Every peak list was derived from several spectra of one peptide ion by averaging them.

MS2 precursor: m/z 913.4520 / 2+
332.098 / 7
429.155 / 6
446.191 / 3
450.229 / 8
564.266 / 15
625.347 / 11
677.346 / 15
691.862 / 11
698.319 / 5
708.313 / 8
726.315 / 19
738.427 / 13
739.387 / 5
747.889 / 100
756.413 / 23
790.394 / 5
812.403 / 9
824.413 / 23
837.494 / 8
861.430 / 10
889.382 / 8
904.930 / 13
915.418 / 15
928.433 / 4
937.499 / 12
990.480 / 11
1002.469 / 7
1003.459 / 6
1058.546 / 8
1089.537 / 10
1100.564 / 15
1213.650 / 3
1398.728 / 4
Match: SDEPPSLYIFINSSTR
Confidence: almost certain, 99%
Modifications: none
Formula: C81H124N20O28
Theoretical neutral mass: 1824.8894 Da
Share of listed intensity explained: 70%
Bonds covered: 10 of 15
Ions assigned: 747.889 -> y13^2, 824.413 -> y7, 726.315 -> b7, 677.346 -> y6, 1100.564 -> y9, 564.266 -> y5, 904.930 -> parent-NH3^2, 937.499 -> y8, 861.430 -> y15-NH3^2, 812.403 -> y14^2, 889.382 -> b8, 450.229 -> y4, 708.313 -> b7-H2O, 332.098 -> b3, 1002.469 -> b9, 1003.459 -> b9+i, 429.155 -> b4, 739.387 -> y13-NH3^2, 698.319 -> a7, 1213.650 -> y10

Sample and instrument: Source organism: Zea mays. Fragmentation type: CID.